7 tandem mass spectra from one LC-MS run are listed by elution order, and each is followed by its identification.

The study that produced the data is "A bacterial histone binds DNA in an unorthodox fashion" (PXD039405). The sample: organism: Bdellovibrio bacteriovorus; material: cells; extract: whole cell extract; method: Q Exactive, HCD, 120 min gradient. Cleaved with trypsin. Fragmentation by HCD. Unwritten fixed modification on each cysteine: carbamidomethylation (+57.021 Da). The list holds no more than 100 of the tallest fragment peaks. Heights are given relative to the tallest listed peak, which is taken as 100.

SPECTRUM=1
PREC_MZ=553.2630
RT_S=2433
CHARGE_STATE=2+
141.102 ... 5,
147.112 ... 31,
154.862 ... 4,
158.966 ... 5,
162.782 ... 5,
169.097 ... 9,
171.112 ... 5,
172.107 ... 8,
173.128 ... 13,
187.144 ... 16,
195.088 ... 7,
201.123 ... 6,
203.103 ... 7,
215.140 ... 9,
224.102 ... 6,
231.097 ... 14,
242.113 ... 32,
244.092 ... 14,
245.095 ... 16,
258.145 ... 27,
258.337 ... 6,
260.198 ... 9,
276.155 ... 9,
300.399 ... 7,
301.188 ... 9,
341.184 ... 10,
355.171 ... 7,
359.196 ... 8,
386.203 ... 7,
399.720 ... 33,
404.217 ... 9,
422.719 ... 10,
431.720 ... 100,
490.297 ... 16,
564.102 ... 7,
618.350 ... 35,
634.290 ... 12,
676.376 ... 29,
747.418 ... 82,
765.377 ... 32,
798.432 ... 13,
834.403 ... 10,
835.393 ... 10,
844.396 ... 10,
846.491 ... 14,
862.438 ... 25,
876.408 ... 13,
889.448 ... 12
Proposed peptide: AGDPM(ox)TLQEK (confidence 99%)
Theoretical neutral mass: 1104.5121 Da; Explained intensity: 44%; Order not fixed by the main ion series: A1-D3, T6-L7
Ion assignments:
y_1 147.112
b_3 244.092
y_2-H2O 258.145
y_2 276.155
y_3-H2O 386.203
y_7-CH4SO^2 399.720
y_3 404.217
y_7-H2O^2 422.719
y_7^2 431.720
y_5 618.350
y_6 765.377
y_7-CH4SO 798.432
y_7 862.438

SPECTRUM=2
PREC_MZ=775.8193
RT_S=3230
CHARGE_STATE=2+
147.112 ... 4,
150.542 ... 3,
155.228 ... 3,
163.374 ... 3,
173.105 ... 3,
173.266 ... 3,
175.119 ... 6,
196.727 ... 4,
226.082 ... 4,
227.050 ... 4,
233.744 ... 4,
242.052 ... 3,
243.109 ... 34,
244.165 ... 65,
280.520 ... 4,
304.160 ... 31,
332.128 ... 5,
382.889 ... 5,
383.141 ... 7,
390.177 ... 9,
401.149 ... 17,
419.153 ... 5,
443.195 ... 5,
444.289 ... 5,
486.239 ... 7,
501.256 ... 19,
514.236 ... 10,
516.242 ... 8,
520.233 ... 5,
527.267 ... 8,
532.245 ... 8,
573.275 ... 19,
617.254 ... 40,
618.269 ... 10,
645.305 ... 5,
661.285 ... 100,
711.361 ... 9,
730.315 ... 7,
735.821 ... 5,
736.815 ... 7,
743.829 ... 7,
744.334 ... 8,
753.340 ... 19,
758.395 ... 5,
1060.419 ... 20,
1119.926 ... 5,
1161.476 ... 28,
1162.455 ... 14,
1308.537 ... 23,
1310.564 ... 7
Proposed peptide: NQFTGNDEEPDER (confidence 99%)
Theoretical neutral mass: 1549.6281 Da; Explained intensity: 25%; Order not fixed by the main ion series: N1-Q2, G5-E9, P10-D11
Ion assignments:
y_1 175.119
b_2-NH3 226.082
b_2 243.109
y_2 304.160
b_3 390.177
y_4 516.242
y_9 1060.419
y_10 1161.476
y_11 1308.537

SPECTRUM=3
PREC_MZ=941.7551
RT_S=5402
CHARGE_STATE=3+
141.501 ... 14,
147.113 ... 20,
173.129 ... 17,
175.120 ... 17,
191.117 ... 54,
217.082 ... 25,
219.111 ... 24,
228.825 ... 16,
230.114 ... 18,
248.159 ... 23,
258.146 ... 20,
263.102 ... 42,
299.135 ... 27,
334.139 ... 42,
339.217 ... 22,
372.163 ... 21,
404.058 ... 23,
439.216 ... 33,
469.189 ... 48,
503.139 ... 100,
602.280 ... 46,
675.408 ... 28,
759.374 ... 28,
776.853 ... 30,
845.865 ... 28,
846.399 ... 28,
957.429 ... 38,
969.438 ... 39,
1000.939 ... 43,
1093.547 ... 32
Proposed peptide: AFDTQM(ox)ISSM(ox)QYSHATDSDSINLTK (confidence 90%)
Theoretical neutral mass: 2822.2375 Da; Explained intensity: 35%; Order not fixed by the main ion series: A1-F2, T4-I7, S9-A15, T16-D19, S20-L23
Ion assignments:
y_1 147.113
a_2 191.117
b_2 219.111
y_2 248.159
b_3 334.139
y_6 675.408
b_8-CH4SO 846.399
y_17^2 957.429
y_18^2 1000.939
y_10 1093.547

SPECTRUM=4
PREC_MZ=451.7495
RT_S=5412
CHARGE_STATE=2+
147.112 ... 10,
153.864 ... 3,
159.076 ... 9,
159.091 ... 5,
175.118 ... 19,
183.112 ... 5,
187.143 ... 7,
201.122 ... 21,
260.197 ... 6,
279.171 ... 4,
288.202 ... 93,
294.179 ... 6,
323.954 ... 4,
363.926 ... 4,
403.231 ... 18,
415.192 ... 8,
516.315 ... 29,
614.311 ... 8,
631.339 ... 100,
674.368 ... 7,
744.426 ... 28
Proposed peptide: SAIDEVIR (confidence 95%)
Theoretical neutral mass: 901.4869 Da; Explained intensity: 72%; Order not fixed by the main ion series: S1-A2, E5-V6
Ion assignments:
b_2 159.076
y_1 175.118
y_2 288.202
y_4 516.315
y_5-NH3 614.311
y_5 631.339
y_6 744.426

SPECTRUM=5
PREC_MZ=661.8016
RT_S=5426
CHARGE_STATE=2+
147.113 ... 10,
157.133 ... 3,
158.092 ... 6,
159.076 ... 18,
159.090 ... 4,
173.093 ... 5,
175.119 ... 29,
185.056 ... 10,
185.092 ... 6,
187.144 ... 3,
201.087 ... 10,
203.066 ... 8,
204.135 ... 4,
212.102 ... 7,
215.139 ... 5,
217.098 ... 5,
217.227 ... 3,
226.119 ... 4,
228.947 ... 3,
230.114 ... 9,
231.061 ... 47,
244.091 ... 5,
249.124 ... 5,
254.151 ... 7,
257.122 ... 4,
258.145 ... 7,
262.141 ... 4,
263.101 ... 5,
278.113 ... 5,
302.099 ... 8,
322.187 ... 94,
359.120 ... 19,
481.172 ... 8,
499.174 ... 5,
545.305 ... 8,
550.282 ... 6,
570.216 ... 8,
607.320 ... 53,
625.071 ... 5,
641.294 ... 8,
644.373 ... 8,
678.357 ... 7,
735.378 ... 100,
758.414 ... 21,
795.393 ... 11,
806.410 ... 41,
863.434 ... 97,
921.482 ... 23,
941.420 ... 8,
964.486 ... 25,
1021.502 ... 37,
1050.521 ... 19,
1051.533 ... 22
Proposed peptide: DDAGTGAGAGLDFR (confidence 99%)
Theoretical neutral mass: 1321.5899 Da; Explained intensity: 72%; Order not fixed by the main ion series: G10-D12
Ion assignments:
y_1-NH3 158.092
int(GT) 159.076
y_1 175.119
a_2 203.066
int(AGT-H2O) 212.102
int(AGT) 230.114
b_2 231.061
int(DAG) 244.091
int(GAGA) 257.122
int(DF) 263.101
b_3 302.099
y_2 322.187
b_4 359.120
b_6-H2O 499.174
b_7-H2O 570.216
y_5 607.320
y_6 678.357
y_7 735.378
y_8 806.410
y_9 863.434
y_10 964.486
y_11 1021.502

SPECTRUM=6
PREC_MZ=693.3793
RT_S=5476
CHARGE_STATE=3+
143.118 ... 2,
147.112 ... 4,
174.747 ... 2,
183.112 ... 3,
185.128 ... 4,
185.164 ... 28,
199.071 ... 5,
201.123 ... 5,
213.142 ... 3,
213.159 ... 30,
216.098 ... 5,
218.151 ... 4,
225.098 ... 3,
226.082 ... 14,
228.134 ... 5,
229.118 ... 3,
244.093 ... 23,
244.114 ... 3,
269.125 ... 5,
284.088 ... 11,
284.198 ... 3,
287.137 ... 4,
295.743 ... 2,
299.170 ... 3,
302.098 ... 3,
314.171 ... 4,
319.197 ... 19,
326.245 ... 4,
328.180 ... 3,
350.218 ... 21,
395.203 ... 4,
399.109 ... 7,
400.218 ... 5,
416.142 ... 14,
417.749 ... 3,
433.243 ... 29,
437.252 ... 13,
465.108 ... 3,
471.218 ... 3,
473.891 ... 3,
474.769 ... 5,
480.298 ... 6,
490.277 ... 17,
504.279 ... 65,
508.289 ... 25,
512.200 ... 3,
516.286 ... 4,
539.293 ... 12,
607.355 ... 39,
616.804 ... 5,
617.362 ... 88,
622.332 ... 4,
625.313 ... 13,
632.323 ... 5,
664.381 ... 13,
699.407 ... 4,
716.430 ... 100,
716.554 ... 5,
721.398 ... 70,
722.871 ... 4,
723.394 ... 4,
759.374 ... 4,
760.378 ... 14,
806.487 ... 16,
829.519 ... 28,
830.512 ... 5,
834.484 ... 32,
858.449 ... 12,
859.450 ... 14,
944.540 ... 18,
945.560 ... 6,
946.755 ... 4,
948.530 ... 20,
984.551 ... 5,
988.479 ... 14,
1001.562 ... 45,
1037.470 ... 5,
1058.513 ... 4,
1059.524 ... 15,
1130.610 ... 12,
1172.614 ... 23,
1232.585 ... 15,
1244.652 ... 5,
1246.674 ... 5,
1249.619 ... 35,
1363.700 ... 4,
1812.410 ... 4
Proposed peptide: VIHSAVGGINEGDIVLANTAK (confidence 99%)
Theoretical neutral mass: 2077.1168 Da; Explained intensity: 82%; Order not fixed by the main ion series: V1-I2
Ion assignments:
y_1 147.112
int(LA) 185.128
a_2 185.164
y_2-NH3 201.123
b_2 213.159
int(NT) 216.098
y_2 218.151
int(HS) 225.098
int(NE-H2O) 226.082
int(IN) 228.134
int(DI) 229.118
int(NE) 244.093
int(ANT-H2O) 269.125
int(EGD-H2O) 284.088
int(VLA) 284.198
int(ANT) 287.137
int(LAN) 299.170
int(EGD) 302.098
y_3 319.197
int(IVL) 326.245
b_3 350.218
int(HSAV) 395.203
int(LANT) 400.218
int(NEGD) 416.142
b_9^2 417.749
y_4 433.243
b_4 437.252
b_10^2 474.769
b_5-H2O 490.277
y_5 504.279
b_5 508.289
b_11^2 539.293
b_6 607.355
b_13-NH3^2 616.804
y_6 617.362
b_13^2 625.313
b_7 664.381
y_7-NH3 699.407
y_7 716.430
b_8 721.398
b_15-NH3^2 722.871
a_9 806.487
y_8 829.519
b_9 834.484
y_9 944.540
b_10 948.530
y_10-NH3 984.551
y_10 1001.562
y_11 1130.610
b_13-NH3 1232.585
y_12 1244.652
b_13 1249.619

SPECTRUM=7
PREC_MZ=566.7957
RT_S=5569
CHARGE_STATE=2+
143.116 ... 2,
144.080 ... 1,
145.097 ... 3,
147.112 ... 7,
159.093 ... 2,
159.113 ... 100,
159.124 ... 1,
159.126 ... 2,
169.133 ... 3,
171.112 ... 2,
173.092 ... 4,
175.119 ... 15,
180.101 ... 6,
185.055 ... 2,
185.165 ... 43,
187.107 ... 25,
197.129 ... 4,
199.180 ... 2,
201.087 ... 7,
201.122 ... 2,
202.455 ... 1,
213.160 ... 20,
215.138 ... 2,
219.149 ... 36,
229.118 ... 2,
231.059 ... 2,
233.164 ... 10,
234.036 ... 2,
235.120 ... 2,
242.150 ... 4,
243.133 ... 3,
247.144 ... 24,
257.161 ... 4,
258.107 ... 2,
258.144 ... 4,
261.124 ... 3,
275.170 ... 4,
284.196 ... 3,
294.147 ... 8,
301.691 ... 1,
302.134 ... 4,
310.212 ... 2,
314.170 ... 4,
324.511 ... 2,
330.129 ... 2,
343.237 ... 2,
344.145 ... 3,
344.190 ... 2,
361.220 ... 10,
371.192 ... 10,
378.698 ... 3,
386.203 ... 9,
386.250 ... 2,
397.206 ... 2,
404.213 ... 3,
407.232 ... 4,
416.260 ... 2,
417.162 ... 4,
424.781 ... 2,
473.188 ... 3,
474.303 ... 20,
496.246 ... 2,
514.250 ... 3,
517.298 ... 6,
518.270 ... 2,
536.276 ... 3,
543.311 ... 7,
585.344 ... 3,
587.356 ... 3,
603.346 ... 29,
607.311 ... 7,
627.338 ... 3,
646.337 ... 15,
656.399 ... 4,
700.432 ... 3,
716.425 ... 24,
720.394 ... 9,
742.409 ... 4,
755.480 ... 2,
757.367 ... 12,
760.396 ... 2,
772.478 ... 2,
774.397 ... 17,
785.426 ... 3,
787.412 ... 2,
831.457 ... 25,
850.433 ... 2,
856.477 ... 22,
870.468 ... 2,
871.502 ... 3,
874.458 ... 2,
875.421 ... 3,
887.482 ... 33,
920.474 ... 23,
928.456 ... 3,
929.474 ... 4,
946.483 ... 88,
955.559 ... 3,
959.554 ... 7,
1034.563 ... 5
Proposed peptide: SVDDLELSVR (confidence 99%)
Theoretical neutral mass: 1131.5772 Da; Explained intensity: 43%; Order not fixed by the main ion series: S1-V2, S8-V9
Ion assignments:
a_2 159.113
y_1 175.119
b_2 187.107
int(LS) 201.122
int(LE-CO) 215.138
int(DL) 229.118
int(DD) 231.059
int(LE) 243.133
y_2-NH3 257.161
b_3 302.134
int(VDD) 330.129
int(DDL) 344.145
y_3-NH3 344.190
y_3 361.220
b_4 417.162
int(DDLE) 473.188
y_4 474.303
y_5 603.346
y_6 716.425
y_7 831.457
y_8 946.483